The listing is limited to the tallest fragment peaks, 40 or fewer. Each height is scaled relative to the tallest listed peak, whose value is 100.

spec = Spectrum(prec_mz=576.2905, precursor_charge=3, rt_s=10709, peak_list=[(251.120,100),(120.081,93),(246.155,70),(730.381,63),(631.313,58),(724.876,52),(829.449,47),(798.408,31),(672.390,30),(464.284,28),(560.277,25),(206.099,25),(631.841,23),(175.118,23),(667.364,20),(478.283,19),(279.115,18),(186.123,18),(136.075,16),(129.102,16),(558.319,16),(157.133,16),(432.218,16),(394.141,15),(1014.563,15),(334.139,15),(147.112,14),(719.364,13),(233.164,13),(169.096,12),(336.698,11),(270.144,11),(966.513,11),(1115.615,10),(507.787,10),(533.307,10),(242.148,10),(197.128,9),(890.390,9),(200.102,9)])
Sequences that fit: {"MFDAFTK[Carbamidomethyl]VVAQADAR": "90%"}
Mods: carbamidomethylation on K7
Monoisotopic mass: 1725.8508 Da
Bond coverage: 13 of 14
Marked peaks: 251.120 (a2) | 120.081 (immonium F) | 246.155 (y2) | 730.381 (y7) | 631.313 (y6) | 724.876 (y13(2+)) | 829.449 (y8) | 798.408 (y14(2+)) | 560.277 (y5) | 631.841 (y11(2+)) | 175.118 (y1) | 667.364 (y12(2+)) | 279.115 (b2) | 432.218 (y4) | 394.141 (b3) | 1014.563 (y9) | 334.139 (internal FDA) | 1115.615 (y10) | 507.787 (y9(2+)) | 533.307 (internal FTK[Carbamidomethyl]V) | 200.102 (internal AQ)

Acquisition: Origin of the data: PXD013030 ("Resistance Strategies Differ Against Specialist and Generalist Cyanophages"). Proteolysis: trypsin. Data were collected with HCD fragmentation on Q Exactive.